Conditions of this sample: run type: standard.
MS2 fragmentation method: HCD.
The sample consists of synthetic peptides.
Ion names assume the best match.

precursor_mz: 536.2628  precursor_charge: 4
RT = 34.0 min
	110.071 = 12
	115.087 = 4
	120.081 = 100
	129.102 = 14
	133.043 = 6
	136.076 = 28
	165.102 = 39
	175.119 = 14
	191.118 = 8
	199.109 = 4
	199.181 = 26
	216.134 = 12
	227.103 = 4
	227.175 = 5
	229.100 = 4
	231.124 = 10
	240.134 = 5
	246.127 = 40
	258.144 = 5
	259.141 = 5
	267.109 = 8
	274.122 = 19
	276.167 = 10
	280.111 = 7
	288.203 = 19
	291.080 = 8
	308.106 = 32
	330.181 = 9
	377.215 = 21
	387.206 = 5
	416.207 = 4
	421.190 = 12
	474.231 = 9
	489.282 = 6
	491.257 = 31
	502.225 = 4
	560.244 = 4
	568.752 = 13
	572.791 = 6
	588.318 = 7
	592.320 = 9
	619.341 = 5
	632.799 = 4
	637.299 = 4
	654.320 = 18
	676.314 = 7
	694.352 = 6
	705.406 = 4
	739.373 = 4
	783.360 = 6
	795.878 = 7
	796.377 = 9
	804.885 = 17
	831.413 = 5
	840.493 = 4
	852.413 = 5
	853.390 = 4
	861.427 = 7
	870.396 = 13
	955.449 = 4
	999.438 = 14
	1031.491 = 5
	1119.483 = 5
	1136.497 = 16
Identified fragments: y_1 +R 175.12 | y_2 +T 276.17 | y_3 +T 377.22 | y_4 +N 491.26 | y_5 +Y 654.32 | y_6 +E 783.36 | y_7 +S 870.40 | y_8 +E 999.44 | y_9 +H 1136.50 | y_9++ 568.75 | y_10++ +K 632.80 | y_11++ +S 676.31 | y_14++ +GSL 804.89 | y_15++ +I 861.43 | b_2 +FC[Carbamidomethyl] 308.11 | b_3 +L 421.19 | y_2-NH3 259.14 | y_4-NH3 474.23 | y_5-NH3 637.30 | y_9-NH3++ 560.24 | y_14-H2O++ 795.88 | y_14-NH3++ 796.38 | a_2 280.11 | int(LI-CO) 199.18 | int(SK) 216.13 | int(LI) 227.18 | int(IGS-H2O) 240.13 | int(C[Carbamidomethyl]L-CO) 246.13 | int(IGS) 258.14 | int(HE) 267.11 | int(C[Carbamidomethyl]L) 274.12 | int(C[Carbamidomethyl]LI) 387.21 | Imm-H 110.07 | Imm-F 120.08 | Imm-C(cam) 133.04 | Imm-Y 136.08
Leading candidate: FC[Carbamidomethyl]LIGSLSKHESEYNTTR
P(correct): 99%
Could also be: none found
Modified residues: carbamidomethylation on C2
Calculated mass: 2141.0212 Da
Precursor error: +0.4 ppm
Intensity explained: 72%
Observed mass: 2141.022 Da
Order not fixed by the main ion series: F1-C2, G5-L7